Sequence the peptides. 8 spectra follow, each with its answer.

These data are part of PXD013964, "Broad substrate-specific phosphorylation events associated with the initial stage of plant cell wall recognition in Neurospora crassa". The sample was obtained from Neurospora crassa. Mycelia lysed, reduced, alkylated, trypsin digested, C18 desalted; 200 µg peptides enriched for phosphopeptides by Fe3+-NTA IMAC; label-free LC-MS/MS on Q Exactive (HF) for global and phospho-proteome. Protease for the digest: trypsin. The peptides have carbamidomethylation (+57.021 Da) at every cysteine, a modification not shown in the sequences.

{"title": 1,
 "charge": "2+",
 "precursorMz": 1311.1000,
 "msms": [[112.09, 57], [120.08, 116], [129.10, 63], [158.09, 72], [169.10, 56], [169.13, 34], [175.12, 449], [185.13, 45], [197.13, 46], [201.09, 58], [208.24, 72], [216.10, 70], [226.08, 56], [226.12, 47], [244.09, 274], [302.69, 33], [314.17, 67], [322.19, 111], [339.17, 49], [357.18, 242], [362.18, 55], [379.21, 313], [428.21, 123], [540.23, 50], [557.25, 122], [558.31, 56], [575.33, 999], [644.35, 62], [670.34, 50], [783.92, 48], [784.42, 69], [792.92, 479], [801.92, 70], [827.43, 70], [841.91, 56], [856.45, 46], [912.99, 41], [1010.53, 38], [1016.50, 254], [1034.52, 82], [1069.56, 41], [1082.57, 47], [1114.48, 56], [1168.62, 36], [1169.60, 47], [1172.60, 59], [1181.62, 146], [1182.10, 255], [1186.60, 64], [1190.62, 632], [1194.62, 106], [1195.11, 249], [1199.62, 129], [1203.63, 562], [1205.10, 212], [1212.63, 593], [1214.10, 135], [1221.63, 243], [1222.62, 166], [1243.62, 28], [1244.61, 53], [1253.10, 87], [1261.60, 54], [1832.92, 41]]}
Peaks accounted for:
112.09 → imm. R-NH3
120.08 → imm. F
158.09 → y1-NH3
169.13 → PV-CO internal
175.12 → y1
185.13 → LA internal
197.13 → PV internal
201.09 → AE internal
216.10 → a2
226.08 → b2-H2O
244.09 → b2
314.17 → ELA internal
322.19 → y2
339.17 → b3-H2O
357.18 → b3
362.18 → y3-NH3
379.21 → y3
428.21 → b4
540.23 → b5-NH3
558.31 → y5-NH3
575.33 → y5
644.35 → y6-H3PO4
670.34 → b6
792.92 → y15-H3PO4^2
841.91 → y15^2
1016.50 → y10-H3PO4
1114.48 → y10
1172.60 → y11-H3PO4
1261.60 → prec-H3PO4^2
Call: NELAELTS[+79.9663]PTLTRPGSMS[+79.9663]PVGFR via the M+1 peak
Match probability: 0.90
PTMs: phosphorylation on S8 and phosphorylation on S18
Share of listed intensity explained: 48%
Protein match: Uncharacterized protein (NCU07192, Q1K5V2)
Precursor neutral mass: 2620.185 Da (M+1 peak)

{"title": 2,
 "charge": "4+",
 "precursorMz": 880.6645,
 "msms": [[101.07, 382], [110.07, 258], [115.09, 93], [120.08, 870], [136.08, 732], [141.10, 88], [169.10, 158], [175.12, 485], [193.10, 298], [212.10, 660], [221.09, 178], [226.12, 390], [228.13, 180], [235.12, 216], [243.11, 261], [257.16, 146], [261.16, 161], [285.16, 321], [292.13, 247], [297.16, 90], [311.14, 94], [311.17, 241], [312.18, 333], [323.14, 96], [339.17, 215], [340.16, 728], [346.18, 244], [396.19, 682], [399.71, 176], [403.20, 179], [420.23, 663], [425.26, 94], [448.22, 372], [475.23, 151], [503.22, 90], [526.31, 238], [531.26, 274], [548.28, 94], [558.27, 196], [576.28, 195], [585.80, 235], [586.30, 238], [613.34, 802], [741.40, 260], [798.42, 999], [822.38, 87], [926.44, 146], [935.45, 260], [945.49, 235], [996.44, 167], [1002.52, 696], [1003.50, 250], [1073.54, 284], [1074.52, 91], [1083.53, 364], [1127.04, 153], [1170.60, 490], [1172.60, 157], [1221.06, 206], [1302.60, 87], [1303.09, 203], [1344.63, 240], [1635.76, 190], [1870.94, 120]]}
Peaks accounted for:
101.07 → imm. Q
110.07 → imm. H
120.08 → imm. F
136.08 → imm. Y
141.10 → AP-CO internal
169.10 → AP internal
175.12 → y1
193.10 → GY-CO internal
212.10 → PN internal
221.09 → GY internal
226.12 → QP internal
228.13 → b3
235.12 → PH internal
243.11 → NQ internal
257.16 → a4
285.16 → b4
292.13 → YQ internal
297.16 → PQA internal
312.18 → y2
340.16 → QPN internal
399.71 → y7^2
420.23 → a5
425.26 → y3
448.22 → b5
503.22 → YQPN internal
526.31 → y4
531.26 → PQAPH internal
548.28 → a6
558.27 → b6-H2O
576.28 → b6
585.80 → y11^2
586.30 → y11^2 M+1
613.34 → y5
741.40 → y6
798.42 → y7
926.44 → y18-H2O^2
935.45 → y18^2
945.49 → y8
1002.52 → y9
1073.54 → y10
1074.52 → y21-H2O^2
1083.53 → y21^2
1127.04 → y22^2
1170.60 → y11
1221.06 → y24^2
1302.60 → y25^2
1303.09 → y25^2 M+1
1635.76 → y16
Call: GGLGYQPNQYGMSPQAPHGYASSPAGFGQSTLHR via the M+1 peak
Match probability: 0.90
Not ruled out: GGLGYQPN[+0.9840]QYGMSPQAPHGYASSPAGFGQSTLHR (prob. 0.05)
Deamidation and a 13C precursor both add about 1 Da.
PTMs: none
Share of listed intensity explained: 83%
Protein match: RNA polymerase II degradation factor 1 (NCU07282, Q7S985)
Precursor neutral mass: 3518.629 Da (M+1 peak)

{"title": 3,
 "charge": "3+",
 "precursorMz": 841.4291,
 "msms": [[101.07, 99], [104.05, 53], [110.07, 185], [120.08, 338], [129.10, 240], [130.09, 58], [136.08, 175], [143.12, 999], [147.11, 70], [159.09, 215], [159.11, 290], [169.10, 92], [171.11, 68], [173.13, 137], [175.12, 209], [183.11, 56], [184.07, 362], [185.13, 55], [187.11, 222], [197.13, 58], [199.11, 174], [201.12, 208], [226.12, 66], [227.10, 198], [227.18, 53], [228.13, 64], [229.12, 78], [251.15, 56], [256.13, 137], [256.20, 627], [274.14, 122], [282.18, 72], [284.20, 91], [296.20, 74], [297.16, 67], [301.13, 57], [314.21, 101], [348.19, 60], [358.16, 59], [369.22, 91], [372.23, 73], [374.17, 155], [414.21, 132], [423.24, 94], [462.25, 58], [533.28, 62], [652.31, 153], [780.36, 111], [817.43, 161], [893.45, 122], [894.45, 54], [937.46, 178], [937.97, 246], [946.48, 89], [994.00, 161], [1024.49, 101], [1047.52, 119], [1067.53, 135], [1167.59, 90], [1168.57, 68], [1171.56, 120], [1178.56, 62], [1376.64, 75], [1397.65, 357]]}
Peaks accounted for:
110.07 → imm. H
120.08 → imm. F
136.08 → imm. Y
159.11 → a2
169.10 → b2-H2O
175.12 → y1
187.11 → b2
256.13 → b3-H2O
274.14 → b3
348.19 → SLF internal
369.22 → b4-H2O
937.46 → y16^2
937.97 → y16^2 M+1
994.00 → y17^2
1067.53 → y18^2
1167.59 → y20^2
Call: SVSLFLGENIRHELSSELGYNR via the M+2 peak
Match probability: 0.90
PTMs: none
Share of listed intensity explained: 29%
Protein match: Sulfate adenylyltransferase (cys-11, Q7SE75)
Precursor neutral mass: 2521.265 Da (M+2 peak)

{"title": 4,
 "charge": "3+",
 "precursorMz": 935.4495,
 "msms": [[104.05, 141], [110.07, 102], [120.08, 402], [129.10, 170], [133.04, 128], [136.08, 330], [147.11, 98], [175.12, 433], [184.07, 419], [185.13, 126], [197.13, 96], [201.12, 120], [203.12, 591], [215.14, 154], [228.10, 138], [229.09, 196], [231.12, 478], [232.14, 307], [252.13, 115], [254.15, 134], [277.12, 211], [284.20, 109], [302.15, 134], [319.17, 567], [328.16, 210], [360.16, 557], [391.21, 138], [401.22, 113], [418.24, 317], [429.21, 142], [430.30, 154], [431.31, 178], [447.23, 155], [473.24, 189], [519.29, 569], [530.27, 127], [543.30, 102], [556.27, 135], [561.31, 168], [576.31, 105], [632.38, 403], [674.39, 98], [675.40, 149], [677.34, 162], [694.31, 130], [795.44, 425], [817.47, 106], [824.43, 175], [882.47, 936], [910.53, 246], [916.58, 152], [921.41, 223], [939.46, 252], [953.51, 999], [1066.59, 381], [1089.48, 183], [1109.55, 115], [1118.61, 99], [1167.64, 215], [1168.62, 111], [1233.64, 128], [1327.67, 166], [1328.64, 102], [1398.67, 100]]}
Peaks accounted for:
104.05 → imm. M
120.08 → imm. F
133.04 → imm. C(cam)
136.08 → imm. Y
175.12 → y1
185.13 → LA internal
197.13 → TL-H2O internal
201.12 → TV internal
203.12 → a2
215.14 → TL internal
231.12 → b2
232.14 → y2
277.12 → FE internal
302.15 → y3-NH3
319.17 → y3
360.16 → b3
401.22 → y4-NH3
418.24 → y4
447.23 → ELGF internal
473.24 → b4
519.29 → y5
530.27 → b5
632.38 → y6
677.34 → b6
795.44 → y7
882.47 → y8
921.41 → b8
953.51 → y9
1066.59 → y10
1089.48 → b10
1167.64 → y11
1327.67 → y12
Call: MVELGFEDPATGSAACTLASYLTVSGR via the M+1 peak
Match probability: 0.99
PTMs: only the fixed ones
Share of listed intensity explained: 68%
Protein match: Phenazine biosynthesis PhzC/PhzF protein (NCU11356, A7UWZ8)
Precursor neutral mass: 2803.327 Da (M+1 peak)

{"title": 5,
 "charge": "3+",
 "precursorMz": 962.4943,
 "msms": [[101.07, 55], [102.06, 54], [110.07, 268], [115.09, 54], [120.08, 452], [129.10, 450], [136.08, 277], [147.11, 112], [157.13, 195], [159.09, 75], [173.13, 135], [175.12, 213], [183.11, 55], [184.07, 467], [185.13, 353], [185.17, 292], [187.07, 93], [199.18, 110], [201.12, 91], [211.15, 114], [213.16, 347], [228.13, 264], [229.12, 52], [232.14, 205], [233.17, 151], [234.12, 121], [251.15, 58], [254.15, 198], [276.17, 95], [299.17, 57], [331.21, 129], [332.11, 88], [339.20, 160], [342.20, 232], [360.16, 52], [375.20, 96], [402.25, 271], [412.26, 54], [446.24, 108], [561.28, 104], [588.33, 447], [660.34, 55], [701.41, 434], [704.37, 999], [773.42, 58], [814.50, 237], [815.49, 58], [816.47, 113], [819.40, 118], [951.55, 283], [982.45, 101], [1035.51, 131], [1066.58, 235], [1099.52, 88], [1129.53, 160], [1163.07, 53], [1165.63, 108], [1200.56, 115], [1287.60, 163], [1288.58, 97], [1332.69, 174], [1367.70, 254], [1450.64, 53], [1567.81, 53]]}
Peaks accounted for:
101.07 → imm. Q
102.06 → imm. E
110.07 → imm. H
120.08 → imm. F
157.13 → a2
159.09 → imm. W
173.13 → SI-CO internal
175.12 → y1
183.11 → SI-H2O internal
185.13 → b2
187.07 → EG internal
201.12 → SI internal
228.13 → IN internal
232.14 → y2
251.15 → HL internal
276.17 → FK internal
299.17 → AIN internal
331.21 → y3
375.20 → INF internal
402.25 → y4
412.26 → b4
446.24 → AINF internal
588.33 → y5
701.41 → y6
814.50 → y7
816.47 → b7
951.55 → y8
1035.51 → b19^2
1066.58 → y9
1163.07 → y21^2
1165.63 → y10
1367.70 → y12
1567.81 → y14
Call: LAINFKEGEGEQSISDVDHLIWAVGR via the M+2 peak
Match probability: 0.98
PTMs: none
Share of listed intensity explained: 50%
Protein match: Glutathione reductase (gtr-1, Q873E8)
Precursor neutral mass: 2884.461 Da (M+2 peak)

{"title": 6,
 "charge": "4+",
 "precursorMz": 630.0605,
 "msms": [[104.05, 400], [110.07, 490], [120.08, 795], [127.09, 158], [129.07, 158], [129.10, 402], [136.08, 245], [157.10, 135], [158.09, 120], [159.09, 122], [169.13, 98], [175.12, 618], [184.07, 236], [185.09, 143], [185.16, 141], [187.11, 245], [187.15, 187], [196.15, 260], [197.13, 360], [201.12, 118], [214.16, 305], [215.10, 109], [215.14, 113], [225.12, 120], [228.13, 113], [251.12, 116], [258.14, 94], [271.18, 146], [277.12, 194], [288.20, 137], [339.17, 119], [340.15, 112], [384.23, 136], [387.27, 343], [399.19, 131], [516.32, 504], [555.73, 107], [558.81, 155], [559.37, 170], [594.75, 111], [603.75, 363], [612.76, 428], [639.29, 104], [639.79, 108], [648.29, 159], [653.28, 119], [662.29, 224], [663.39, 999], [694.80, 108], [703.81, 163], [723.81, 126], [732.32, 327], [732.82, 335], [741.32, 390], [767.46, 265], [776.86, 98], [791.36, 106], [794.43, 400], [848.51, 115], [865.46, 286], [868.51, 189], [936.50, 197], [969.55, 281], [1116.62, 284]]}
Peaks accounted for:
104.05 → imm. M
110.07 → imm. H
120.08 → imm. F
129.10 → GV-CO internal
157.10 → GV internal
158.09 → y1-NH3
175.12 → y1
201.12 → VT internal
228.13 → GVA internal
258.14 → VTG internal
271.18 → y2-NH3
277.12 → FE internal
288.20 → y2
387.27 → y3
516.32 → y4
555.73 → b10^2
603.75 → b11-H2O^2
612.76 → b11^2
653.28 → b12-H2O^2
662.29 → b12^2
663.39 → y5
703.81 → b13-H2O^2
732.32 → b14-H2O^2
732.82 → b14-H2O^2 M+1
741.32 → b14^2
794.43 → y6
865.46 → y7
936.50 → y8
Call: EGDHFSQHATNVTGVAAMFEVLR via the M+1 peak
Match probability: 0.99
PTMs: none
Share of listed intensity explained: 60%
Protein match: PH domain-containing protein (NCU03886, Q7RZE1)
Precursor neutral mass: 2516.213 Da (M+1 peak)

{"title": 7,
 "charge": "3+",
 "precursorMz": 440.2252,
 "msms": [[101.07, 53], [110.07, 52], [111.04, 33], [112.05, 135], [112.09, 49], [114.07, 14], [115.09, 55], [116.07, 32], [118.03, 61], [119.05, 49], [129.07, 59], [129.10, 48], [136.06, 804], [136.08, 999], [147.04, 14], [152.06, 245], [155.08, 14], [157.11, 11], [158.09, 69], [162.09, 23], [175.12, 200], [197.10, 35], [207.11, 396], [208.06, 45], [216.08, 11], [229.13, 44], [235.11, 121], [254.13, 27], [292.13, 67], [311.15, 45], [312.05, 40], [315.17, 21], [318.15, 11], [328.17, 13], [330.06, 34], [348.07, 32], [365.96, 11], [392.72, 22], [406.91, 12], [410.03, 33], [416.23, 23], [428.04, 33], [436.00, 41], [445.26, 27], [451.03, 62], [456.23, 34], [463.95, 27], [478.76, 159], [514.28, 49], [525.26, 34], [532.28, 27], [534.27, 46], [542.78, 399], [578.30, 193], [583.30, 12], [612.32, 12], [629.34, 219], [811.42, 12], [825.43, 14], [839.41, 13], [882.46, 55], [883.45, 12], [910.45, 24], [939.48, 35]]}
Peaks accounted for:
101.07 → AG-CO internal
112.09 → imm. R-NH3
129.07 → AG internal
136.08 → imm. Y
157.11 → y1-H2O
158.09 → y1-NH3
175.12 → y1
207.11 → a2
229.13 → y2-NH3
235.11 → b2
292.13 → b3
315.17 → y7^2
328.17 → GGGR internal
445.26 → y5
478.76 → y11^2
514.28 → y12^2
532.28 → y6
534.27 → y13-NH3^2
542.78 → y13^2
578.30 → y14^2
612.32 → y7-NH3
629.34 → y7
825.43 → y9-NH3
882.46 → y10-NH3
939.48 → y11-NH3
Call: YAGAGGGRPSGAAAR
Match probability: 0.99
PTMs: none
Precursor error: -0.0 ppm
Share of listed intensity explained: 60%
Protein match: Mid2 domain-containing protein (NCU02745, V5IPM7)
Precursor neutral mass: 1317.654 Da

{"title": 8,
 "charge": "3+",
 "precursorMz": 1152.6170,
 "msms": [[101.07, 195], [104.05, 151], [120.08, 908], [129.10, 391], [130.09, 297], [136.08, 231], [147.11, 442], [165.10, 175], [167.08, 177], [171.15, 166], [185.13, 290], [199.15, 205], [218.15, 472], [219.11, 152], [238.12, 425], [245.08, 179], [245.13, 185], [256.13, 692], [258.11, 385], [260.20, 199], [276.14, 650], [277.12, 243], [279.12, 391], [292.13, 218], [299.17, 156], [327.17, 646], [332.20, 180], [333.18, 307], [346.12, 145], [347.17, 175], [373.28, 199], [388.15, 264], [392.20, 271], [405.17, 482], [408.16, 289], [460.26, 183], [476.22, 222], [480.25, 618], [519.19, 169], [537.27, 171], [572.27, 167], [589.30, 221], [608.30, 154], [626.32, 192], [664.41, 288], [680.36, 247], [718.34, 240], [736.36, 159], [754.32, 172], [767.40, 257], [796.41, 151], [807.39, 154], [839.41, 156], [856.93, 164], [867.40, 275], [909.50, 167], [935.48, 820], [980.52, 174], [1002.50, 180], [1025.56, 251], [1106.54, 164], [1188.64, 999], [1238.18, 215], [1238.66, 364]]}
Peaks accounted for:
101.07 → imm. Q
104.05 → imm. M
120.08 → imm. F
129.10 → y1-H2O
130.09 → y1-NH3
136.08 → imm. Y
147.11 → y1
185.13 → b2
238.12 → PSA-H2O internal
256.13 → PSA internal
258.11 → GAE internal
260.20 → y2
327.17 → PSAA internal
332.20 → b3
347.17 → AFQ internal
373.28 → y3
392.20 → FMI internal
408.16 → EFM internal
460.26 → b4
476.22 → AFQE internal
572.27 → b5-NH3
589.30 → b5
664.41 → y5
718.34 → b6-H2O
736.36 → b6
839.41 → a7
867.40 → b7
1025.56 → y18^2
1188.64 → y22^2
1238.18 → y23^2
Call: LAFQEFMIVPSAAPTFSEALRQGAEVYQILK via the M+1 peak
Match probability: 0.90
PTMs: none
Share of listed intensity explained: 52%
Protein match: Enolase (emp-7, Q7RV85)
Precursor neutral mass: 3454.829 Da (M+1 peak)